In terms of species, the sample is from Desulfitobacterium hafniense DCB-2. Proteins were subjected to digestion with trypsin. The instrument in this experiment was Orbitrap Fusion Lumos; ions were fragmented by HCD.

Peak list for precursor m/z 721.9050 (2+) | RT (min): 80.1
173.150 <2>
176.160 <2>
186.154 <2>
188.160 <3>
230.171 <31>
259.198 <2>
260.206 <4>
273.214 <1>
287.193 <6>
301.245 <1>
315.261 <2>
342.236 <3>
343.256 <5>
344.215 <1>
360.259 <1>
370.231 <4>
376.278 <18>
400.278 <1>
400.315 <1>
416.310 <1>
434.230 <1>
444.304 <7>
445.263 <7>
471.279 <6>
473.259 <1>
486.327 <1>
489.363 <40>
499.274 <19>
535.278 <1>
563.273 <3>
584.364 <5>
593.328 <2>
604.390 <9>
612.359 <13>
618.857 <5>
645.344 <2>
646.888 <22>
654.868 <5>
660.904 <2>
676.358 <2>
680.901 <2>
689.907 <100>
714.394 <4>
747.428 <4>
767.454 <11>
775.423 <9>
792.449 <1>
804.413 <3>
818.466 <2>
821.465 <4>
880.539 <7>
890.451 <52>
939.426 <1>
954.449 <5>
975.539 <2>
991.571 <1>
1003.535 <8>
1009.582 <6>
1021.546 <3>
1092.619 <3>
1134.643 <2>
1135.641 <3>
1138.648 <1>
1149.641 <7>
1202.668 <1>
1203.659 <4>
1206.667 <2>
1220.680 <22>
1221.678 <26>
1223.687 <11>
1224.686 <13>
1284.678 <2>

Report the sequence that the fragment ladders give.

The 2+ precursor ion, m/z 721.9050, has neutral mass 1441.795 Da.

Series: y; read from: C-terminus; start: water plus a proton (19.018):
y1 376.278: +357.260 = K(+229.16)
y2 489.363: +113.085 = L/I
y3 604.390: +115.027 = D
y4 767.454: +163.064 = Y
y5 880.539: +113.085 = L/I
y6 1009.582: +129.043 = E
Remaining mass between the last y ion and MH+: 433.22 = maybe G + M(+15.99), after taking off the terminal +229.16; order not shown

Take a proton (1.007) as the start and read the b series from the N-terminus:
b1 287.193: +286.186 = G with the terminal +229.16
b2 434.230: +147.037 = M(+15.99)
b3 563.273: +129.043 = E
b4 676.358: +113.085 = L/I
b6 954.449: +278.091 = maybe D + Y, or F + M, or M + M(+15.99); order not shown
Interval from the last b ion to the full peptide (MH+ less H2O): 470.34 = maybe K(+229.16) + L/I; order not shown

The match is the peptide [+229.1629]-GM[+15.9949]ELYDIK[+229.1629]. Its calculated mass is 1441.789 Da. These steps cannot tell L from I.

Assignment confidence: confident
Peaks accounted for: 689.907 precursor-CH4SO++; 890.451 b(6)-CH4SO; 489.363 y(2); 230.171 whole tag; 499.274 b(3)-CH4SO; 376.278 y(1); 612.359 b(4)-CH4SO; 767.454 y(4); 604.390 y(3); 775.423 b(5)-CH4SO; 1003.535 b(7)-CH4SO; 880.539 y(5); 287.193 b(1); 1009.582 y(6); 954.449 b(6); 370.231 b(2)-CH4SO; 1092.619 y(7)-CH4SO; 563.273 b(3); 259.198 a(1); 676.358 b(4); 434.230 b(2); 535.278 a(3); 991.571 y(6)-H2O